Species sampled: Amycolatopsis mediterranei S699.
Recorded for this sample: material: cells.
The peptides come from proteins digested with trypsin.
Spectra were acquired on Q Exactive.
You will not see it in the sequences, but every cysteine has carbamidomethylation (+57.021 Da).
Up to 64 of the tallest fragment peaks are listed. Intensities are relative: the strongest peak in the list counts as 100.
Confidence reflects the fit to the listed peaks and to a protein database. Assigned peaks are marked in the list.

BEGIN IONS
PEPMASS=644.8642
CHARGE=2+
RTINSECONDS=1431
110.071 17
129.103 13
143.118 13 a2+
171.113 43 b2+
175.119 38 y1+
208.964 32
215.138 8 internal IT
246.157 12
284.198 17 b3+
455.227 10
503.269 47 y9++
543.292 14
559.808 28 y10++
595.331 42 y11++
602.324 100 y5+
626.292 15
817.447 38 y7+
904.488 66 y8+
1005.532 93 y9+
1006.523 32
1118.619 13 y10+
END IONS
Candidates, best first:
1. VAITSSKPQTTR [99%]
Precursor mass error: -0.6 ppm; Share of listed intensity explained: 79%; Taxon: Amycolatopsis mediterranei; Order not shown by the fragments: S6-K7, P8-T11